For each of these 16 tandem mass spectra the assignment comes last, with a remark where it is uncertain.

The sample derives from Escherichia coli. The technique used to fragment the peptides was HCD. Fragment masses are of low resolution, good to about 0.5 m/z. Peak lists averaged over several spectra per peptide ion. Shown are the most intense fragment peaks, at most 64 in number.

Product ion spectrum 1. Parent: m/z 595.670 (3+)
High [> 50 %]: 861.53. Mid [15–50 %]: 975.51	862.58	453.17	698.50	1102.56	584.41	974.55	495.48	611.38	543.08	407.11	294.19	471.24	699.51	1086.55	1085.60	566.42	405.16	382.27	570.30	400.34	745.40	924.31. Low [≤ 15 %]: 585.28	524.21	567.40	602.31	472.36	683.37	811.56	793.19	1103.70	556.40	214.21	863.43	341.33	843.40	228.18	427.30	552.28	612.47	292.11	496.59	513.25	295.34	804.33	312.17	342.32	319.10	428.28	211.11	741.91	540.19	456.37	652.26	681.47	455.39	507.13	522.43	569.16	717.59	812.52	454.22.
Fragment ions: 228.18 is a3+, 294.19 is y2+, 407.11 is y3+, 453.17 is b6-H2O+, 454.22 is b6-H2O+ 13C, 471.24 is b6+, 566.42 is b7-H2O+, 584.41 is b7+, 585.28 is b7+ 13C, 611.38 is y5+, 612.47 is y5+ 13C, 683.37 is b8+, 698.50 is y6+, 699.51 is y6+ 13C, 811.56 is b9+, 812.52 is b9+ 13C, 861.53 is y7+, 862.58 is y7+ 13C, 974.55 is y8+, 1102.56 is y9+, 1103.70 is y9+ 13C
Assignment: IAAGASLVQIYSGFIFK
Est. probability: 0.99
Also possible: nothing close
Theoretical neutral mass: 1783.9873 Da
Protein: Dihydroorotate dehydrogenase (quinone) (pyrD, P0A7E1)

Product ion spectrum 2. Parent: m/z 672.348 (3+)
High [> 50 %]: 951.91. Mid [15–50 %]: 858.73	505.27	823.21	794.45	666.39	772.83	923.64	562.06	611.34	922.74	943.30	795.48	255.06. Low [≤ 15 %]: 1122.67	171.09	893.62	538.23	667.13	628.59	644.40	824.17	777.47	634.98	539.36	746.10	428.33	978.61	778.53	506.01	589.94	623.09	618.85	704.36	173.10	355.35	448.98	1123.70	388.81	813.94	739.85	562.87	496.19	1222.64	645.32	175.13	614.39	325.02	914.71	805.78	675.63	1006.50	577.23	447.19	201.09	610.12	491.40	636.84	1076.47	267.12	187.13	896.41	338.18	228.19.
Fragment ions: 171.09 is b2+, 175.13 is y1+, 338.18 is y2+, 505.27 is b9++, 538.23 is y4+, 562.06 is b10++, 611.34 is b11++, 634.98 is y16+++, 666.39 is y5+, 675.63 is b12++, 704.36 is y11++, 772.83 is y12++, 777.47 is y6-NH3+, 794.45 is y6+, 795.48 is y6+ 13C, 813.94 is y13-H2O++, 823.21 is y13++, 858.73 is y14++, 893.62 is y7+, 951.91 is y16++, 1006.50 is y8+, 1122.67 is b10+, 1123.70 is b10+ 13C
Assignment: LGEATHREDLVQQSLYR
Est. probability: 0.99
Also possible: nothing close
Theoretical neutral mass: 2014.0232 Da
Protein: Cellulose synthase operon protein C (bcsC, P37650)

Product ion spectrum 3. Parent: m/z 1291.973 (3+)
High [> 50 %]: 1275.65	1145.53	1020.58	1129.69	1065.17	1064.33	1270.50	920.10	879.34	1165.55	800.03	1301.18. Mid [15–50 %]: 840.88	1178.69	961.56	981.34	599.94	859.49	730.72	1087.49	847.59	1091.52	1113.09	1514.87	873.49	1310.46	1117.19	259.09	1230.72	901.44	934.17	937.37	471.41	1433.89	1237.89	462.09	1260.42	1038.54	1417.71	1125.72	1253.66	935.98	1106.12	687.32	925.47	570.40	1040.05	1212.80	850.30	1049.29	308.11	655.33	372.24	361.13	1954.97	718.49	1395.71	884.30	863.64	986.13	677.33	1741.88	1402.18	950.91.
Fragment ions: 677.33 is y6+, 884.30 is b9-NH3+, 901.44 is b9+, 1020.58 is y10+, 1091.52 is y11+, 1165.55 is y24++, 1270.50 is b13+, 1275.65 is y13+, 1417.71 is b14+
Assignment: FAGDLGQLVAGQIM(ox)QSPAGQTQQGQALAATANGIDSNTK
Est. probability: 0.60
Also possible: nothing close

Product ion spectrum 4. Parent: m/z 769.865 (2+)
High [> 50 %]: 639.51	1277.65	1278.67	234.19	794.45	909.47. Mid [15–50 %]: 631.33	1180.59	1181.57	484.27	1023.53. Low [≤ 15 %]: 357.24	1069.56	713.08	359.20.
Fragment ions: 234.19 is a2+, 359.20 is b3+, 631.33 is y5+, 639.51 is y11++, 713.08 is y12++, 794.45 is y6+, 909.47 is y7+, 1180.59 is y10+, 1181.57 is y10+ 13C, 1277.65 is y11+, 1278.67 is y11+ 13C
Assignment: NFPGTLDYAEQQR
Est. probability: 0.99
Also possible: nothing close
Theoretical neutral mass: 1537.7161 Da
Protein: Exodeoxyribonuclease I (sbcB, P04995)

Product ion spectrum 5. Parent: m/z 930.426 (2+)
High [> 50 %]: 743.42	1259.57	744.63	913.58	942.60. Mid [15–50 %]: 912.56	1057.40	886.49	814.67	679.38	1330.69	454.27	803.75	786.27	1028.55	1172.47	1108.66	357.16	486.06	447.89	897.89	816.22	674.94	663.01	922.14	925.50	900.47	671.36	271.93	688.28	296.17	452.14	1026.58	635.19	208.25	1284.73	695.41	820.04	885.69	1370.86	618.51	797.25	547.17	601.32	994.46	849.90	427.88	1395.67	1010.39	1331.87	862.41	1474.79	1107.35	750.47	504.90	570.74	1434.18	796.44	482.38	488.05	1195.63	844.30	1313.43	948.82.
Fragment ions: 296.17 is b3-H2O+, 547.17 is y4+, 601.32 is b6+, 688.28 is b7+, 743.42 is y6+, 796.44 is y7-H2O+, 814.67 is y7+, 900.47 is b9-H2O+, 925.50 is y8-NH3+, 942.60 is y8+, 1028.55 is b10-H2O+, 1057.40 is y9+, 1172.47 is y10+, 1259.57 is y11+, 1330.69 is y12+, 1331.87 is y12+ 13C
Assignment: LAESEASN(deam)DQAPVQM(ox)PR
Est. probability: 0.99
Also possible: nothing close
Theoretical neutral mass: 1858.8367 Da
Protein: Z-ring associated protein G (zapG, P0ADW3)

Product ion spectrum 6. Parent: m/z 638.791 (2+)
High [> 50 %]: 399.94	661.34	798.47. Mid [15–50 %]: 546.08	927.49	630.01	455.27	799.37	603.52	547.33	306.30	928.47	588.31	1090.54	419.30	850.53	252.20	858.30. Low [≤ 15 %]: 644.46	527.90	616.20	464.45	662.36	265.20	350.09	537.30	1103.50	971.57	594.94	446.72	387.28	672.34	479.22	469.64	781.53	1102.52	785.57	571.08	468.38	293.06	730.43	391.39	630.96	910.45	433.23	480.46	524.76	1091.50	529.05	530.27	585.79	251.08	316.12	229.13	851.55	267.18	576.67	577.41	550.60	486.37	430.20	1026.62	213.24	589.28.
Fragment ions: 306.30 is y2+, 350.09 is b3+, 399.94 is y6++, 419.30 is y3+, 455.27 is y7-H2O++, 464.45 is y7++, 479.22 is b4+, 546.08 is y8++, 547.33 is y4+, 588.31 is a5+, 603.52 is y9++, 616.20 is b5+, 630.01 is parent-H2O++, 661.34 is y5+, 662.36 is y5+ 13C, 730.43 is b6+, 798.47 is y6+, 799.37 is y6+ 13C, 858.30 is b7+, 910.45 is y7-NH3+, 927.49 is y7+, 928.47 is y7+ 13C, 971.57 is b8+, 1090.54 is y8+, 1091.50 is y8+ 13C, 1102.52 is b9+
Assignment: ADYEHNQLMR
Est. probability: 0.99
Also possible: nothing close
Theoretical neutral mass: 1275.5666 Da
Protein: Phosphoenolpyruvate carboxylase (ppc, P00864)

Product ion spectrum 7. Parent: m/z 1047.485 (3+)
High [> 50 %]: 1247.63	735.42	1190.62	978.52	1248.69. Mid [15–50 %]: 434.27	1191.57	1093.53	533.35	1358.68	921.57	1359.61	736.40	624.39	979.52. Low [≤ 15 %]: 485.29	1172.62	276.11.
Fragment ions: 434.27 is y4+, 533.35 is y5+, 624.39 is y13++, 735.42 is y7+, 736.40 is y7+ 13C, 921.57 is y9+, 978.52 is y10+, 979.52 is y10+ 13C, 1093.53 is y11+, 1172.62 is y12-H2O+, 1190.62 is y12+, 1191.57 is y12+ 13C, 1247.63 is y13+, 1248.69 is y13+ 13C, 1358.68 is y14-NH3+, 1359.61 is y14-NH3+ 13C
Assignment: AEQGGFSGPSATQSQAGGFQGPN(deam)GSVTTVESAK
Est. probability: 0.90
Also possible: nothing close
Theoretical neutral mass: 3139.4330 Da
Protein: Protein YgiW (ygiW, P0ADU5)

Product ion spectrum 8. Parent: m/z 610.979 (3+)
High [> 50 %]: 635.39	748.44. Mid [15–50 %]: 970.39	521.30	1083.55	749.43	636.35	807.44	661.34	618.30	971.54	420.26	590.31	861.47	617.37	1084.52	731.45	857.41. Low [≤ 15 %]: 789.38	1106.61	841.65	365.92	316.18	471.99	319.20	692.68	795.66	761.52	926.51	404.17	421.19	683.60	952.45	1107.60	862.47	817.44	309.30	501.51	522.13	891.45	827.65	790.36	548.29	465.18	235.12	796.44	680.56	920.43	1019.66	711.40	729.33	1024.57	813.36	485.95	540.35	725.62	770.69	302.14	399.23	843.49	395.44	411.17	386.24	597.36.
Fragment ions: 302.14 is y3-NH3+, 319.20 is y3+, 386.24 is a4+, 404.17 is b7++, 420.26 is y4+, 485.95 is b8++, 521.30 is y5+, 522.13 is y5+ 13C, 617.37 is y6-H2O+, 618.30 is y6-NH3+, 635.39 is y6+, 636.35 is y6+ 13C, 748.44 is y7+, 749.43 is y7+ 13C, 789.38 is b7-H2O+, 795.66 is y14++, 807.44 is b7+, 843.49 is y8-H2O+, 861.47 is y8+, 862.47 is y8+ 13C, 952.45 is b8-H2O+, 970.39 is b8+, 971.54 is b8+ 13C, 1024.57 is y9+, 1083.55 is b9+, 1084.52 is b9+ 13C
Assignment: IKN(deam)GEYTYIINTTSGR
Est. probability: 0.99
Also possible: nothing close
Theoretical neutral mass: 1829.9159 Da
Protein: Carbamoyl phosphate synthase large chain (carB, P00968)

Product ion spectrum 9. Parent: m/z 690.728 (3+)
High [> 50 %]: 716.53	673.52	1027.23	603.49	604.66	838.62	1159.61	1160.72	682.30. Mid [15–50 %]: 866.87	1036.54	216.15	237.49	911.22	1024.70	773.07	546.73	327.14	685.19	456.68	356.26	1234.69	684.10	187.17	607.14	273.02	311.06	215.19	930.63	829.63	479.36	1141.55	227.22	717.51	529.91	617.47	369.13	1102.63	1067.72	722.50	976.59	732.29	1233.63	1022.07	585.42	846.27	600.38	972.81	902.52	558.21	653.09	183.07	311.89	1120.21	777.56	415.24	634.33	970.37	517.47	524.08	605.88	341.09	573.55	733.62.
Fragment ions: 215.19 is a2+, 356.26 is b3+, 415.24 is y7++, 585.42 is y5-H2O+, 603.49 is y5+, 716.53 is y6+, 717.51 is y6+ 13C, 829.63 is y7+, 930.63 is y8+, 1102.63 is y10+, 1159.61 is y11+
Assignment: ELLNSLLQGGDTLLLELTK
Est. probability: 0.90
Also possible: nothing close
Theoretical neutral mass: 2069.1620 Da
Protein: Miniconductance mechanosensitive channel MscM (mscM, P39285)

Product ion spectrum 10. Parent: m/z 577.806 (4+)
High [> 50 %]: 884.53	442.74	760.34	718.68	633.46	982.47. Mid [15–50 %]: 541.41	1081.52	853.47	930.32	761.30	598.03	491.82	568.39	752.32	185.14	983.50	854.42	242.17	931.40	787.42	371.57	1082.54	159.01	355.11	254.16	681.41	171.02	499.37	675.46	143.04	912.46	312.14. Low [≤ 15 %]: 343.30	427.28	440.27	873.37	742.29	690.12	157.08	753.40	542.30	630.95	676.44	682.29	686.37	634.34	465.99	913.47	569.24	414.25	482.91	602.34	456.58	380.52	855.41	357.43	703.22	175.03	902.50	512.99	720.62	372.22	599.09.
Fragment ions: 175.03 is y1+, 312.14 is y2+, 427.28 is y7++, 440.27 is y3+, 491.82 is y8++, 541.41 is y9++, 568.39 is y4+, 569.24 is y4+ 13C, 598.03 is y10++, 633.46 is y11++, 681.41 is y5+, 690.12 is y12++, 703.22 is b7+, 718.68 is y13++, 742.29 is b8-H2O+, 752.32 is y6+, 753.40 is y6+ 13C, 760.34 is b8+, 761.30 is b8+ 13C, 853.47 is y7+, 854.42 is y7+ 13C, 873.37 is b9+, 930.32 is b10+, 931.40 is b10+ 13C, 982.47 is y8+, 983.50 is y8+ 13C, 1081.52 is y9+, 1082.54 is y9+ 13C
Assignment: DRESGGTGLGLAIVETAIQQHR
Est. probability: 0.99
Also possible: nothing close
Theoretical neutral mass: 2307.1931 Da
Protein: Sensor histidine kinase CpxA (cpxA, P0AE82)

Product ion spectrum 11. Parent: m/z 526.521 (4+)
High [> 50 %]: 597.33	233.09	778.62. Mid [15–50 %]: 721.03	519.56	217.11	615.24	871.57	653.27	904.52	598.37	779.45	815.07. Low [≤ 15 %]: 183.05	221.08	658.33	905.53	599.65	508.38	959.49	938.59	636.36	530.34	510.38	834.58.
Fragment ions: 233.09 is a2+, 519.56 is y14+++, 530.34 is b5-H2O+, 597.33 is y5+, 598.37 is y5+ 13C, 615.24 is y17+++, 658.33 is y18-H2O+++ or y18-NH3+++, 721.03 is y13++, 778.62 is y14++, 871.57 is y16++, 904.52 is y8+, 905.53 is y8+ 13C
Assignment: IFTDAN(deam)GTQHIGLHPIPDR
Est. probability: 0.90
Also possible: nothing close
Theoretical neutral mass: 2102.0545 Da
Protein: Putative membrane protein IgaA homolog (yrfF, P45800)

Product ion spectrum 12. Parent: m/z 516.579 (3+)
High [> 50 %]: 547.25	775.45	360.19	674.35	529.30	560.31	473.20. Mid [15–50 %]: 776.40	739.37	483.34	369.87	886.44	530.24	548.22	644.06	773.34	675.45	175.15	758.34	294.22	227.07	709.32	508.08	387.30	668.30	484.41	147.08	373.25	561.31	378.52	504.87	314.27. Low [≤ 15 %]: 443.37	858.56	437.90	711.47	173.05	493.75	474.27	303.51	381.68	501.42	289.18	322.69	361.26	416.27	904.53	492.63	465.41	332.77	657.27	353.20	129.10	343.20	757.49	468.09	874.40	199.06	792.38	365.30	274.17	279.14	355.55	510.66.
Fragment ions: 175.15 is y1+, 274.17 is b4++, 289.18 is y2+, 322.69 is b5++, 343.20 is y3-NH3+, 360.19 is y3+, 361.26 is y3+ 13C, 387.30 is b6++, 437.90 is b7++, 473.20 is y4+, 474.27 is y4+ 13C, 501.42 is y9++, 510.66 is parent-H2O+++, 529.30 is b9-H2O++ or b4-H2O+, 547.25 is b4+, 548.22 is b4+ 13C, 560.31 is y5+, 561.31 is y5+ 13C, 674.35 is y6+, 675.45 is y6+ 13C, 773.34 is b6+, 775.45 is y7+, 776.40 is y7+ 13C, 874.40 is b7+, 904.53 is y8+
Assignment: ERM(ox)NPETNSIANR
Est. probability: 0.99
Also possible: nothing close
Theoretical neutral mass: 1546.7158 Da
Protein: NADH-quinone oxidoreductase subunit A (nuoA, P0AFC3)

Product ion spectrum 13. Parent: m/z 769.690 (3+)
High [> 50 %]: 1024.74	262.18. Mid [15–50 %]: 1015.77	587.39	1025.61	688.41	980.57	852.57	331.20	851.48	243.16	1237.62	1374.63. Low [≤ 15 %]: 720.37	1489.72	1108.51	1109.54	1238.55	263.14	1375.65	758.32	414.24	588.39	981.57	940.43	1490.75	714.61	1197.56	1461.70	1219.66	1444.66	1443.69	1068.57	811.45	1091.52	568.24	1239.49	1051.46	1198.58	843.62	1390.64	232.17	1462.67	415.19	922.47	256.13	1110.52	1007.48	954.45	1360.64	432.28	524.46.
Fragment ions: 232.17 is a2+, 243.16 is b2-NH3+, 262.18 is y2+, 331.20 is b3+, 414.24 is b4-H2O+, 432.28 is b4+, 587.39 is y5+, 588.39 is y5+ 13C, 688.41 is y6+, 843.62 is y14-H2O++, 851.48 is y7+, 852.57 is y14++, 980.57 is y8+, 981.57 is y8+ 13C, 1015.77 is y18-H2O++, 1024.74 is y18++, 1091.52 is y9-NH3+, 1108.51 is y9+, 1219.66 is y10-H2O+, 1237.62 is y10+, 1238.55 is y10+ 13C, 1374.63 is y11+, 1375.65 is y11+ 13C, 1489.72 is y12+, 1490.75 is y12+ 13C
Assignment: MQATATTLDHEQEYTPIN(deam)SR
Est. probability: 0.99
Also possible: nothing close
Theoretical neutral mass: 2306.0485 Da
Protein: Inner membrane metabolite transport protein YhjE (yhjE, P37643)

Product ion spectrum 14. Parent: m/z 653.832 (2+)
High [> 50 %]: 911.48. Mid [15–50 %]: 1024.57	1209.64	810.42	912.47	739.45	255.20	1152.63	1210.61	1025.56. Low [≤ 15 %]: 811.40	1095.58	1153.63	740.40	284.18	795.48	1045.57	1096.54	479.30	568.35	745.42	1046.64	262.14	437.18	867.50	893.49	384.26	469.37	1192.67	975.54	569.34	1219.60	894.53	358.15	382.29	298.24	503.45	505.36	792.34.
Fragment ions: 255.20 is a4+, 262.14 is y2+, 469.37 is a6+, 479.30 is b6-H2O+, 505.36 is y4-NH3+, 568.35 is b7+, 569.34 is b7+ 13C, 739.45 is y6+, 740.40 is y6+ 13C, 810.42 is y7+, 811.40 is y7+ 13C, 893.49 is y8-H2O+, 911.48 is y8+, 912.47 is y8+ 13C, 1024.57 is y9+, 1025.56 is y9+ 13C, 1045.57 is b11+, 1046.64 is b11+ 13C, 1095.58 is y10+, 1096.54 is y10+ 13C, 1152.63 is y11+, 1153.63 is y11+ 13C, 1192.67 is y12-NH3+, 1209.64 is y12+, 1210.61 is y12+ 13C
Assignment: PGGAITAGC(cam)FLSR
Est. probability: 0.99
Also possible: nothing close
Theoretical neutral mass: 1305.6500 Da
Protein: Cytosol aminopeptidase (pepA, P68767)

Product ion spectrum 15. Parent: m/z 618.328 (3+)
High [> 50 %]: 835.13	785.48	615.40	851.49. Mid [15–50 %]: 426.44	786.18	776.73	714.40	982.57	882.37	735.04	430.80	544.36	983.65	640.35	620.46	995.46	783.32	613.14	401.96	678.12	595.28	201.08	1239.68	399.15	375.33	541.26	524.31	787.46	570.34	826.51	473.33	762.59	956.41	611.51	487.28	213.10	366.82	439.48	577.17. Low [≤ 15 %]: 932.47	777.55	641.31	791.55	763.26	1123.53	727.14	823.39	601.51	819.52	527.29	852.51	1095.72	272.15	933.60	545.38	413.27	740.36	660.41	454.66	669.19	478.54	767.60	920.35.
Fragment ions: 272.15 is y2-NH3+, 426.44 is y8++, 473.33 is y4+, 527.29 is y5-NH3+, 544.36 is y5+, 545.38 is y5+ 13C, 570.34 is b11++, 577.17 is y11++, 615.40 is y6+, 620.46 is y12++, 678.12 is y13++, 714.40 is y7+, 735.04 is y14++, 740.36 is b8-H2O+, 785.48 is y15++, 835.13 is y16++, 851.49 is y8+, 852.51 is y8+ 13C, 982.57 is y9+, 983.65 is y9+ 13C, 1095.72 is y10+, 1239.68 is y12+
Assignment: AIVTNDSGLMHVAAALNR
Est. probability: 0.99
Also possible: nothing close
Theoretical neutral mass: 1851.9625 Da
Protein: Lipopolysaccharide heptosyltransferase 2 (waaF, P37692)

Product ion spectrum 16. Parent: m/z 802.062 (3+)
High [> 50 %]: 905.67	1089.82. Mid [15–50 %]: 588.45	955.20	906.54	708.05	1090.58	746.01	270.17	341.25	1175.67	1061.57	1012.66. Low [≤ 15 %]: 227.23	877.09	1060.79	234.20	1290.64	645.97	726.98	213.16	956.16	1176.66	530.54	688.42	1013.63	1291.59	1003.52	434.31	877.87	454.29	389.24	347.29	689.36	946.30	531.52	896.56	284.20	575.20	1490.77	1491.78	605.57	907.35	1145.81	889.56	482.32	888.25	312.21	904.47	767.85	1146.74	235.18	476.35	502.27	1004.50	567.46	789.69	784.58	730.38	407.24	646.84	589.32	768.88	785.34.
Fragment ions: 227.23 is b2+, 234.20 is y2+, 284.20 is b3+, 347.29 is y3+, 476.35 is y4+, 588.45 is y10++, 645.97 is y11++, 708.05 is y19+++, 726.98 is y20+++, 746.01 is y13++, 877.09 is y15++, 904.47 is y8+, 905.67 is y16++, 955.20 is y17++, 1003.52 is y18-H2O++, 1012.66 is y18++, 1060.79 is y19++ or y9+, 1089.82 is y20++, 1175.67 is y10+, 1176.66 is y10+ 13C, 1290.64 is y11+, 1291.59 is y11+ 13C, 1490.77 is y13+, 1491.78 is y13+ 13C
Assignment: LLGPDVGFDSIN(deam)DRPMAEELSK
Est. probability: 0.99
Also possible: nothing close
Theoretical neutral mass: 2403.1628 Da
Protein: Uronate isomerase (uxaC, P0A8G3)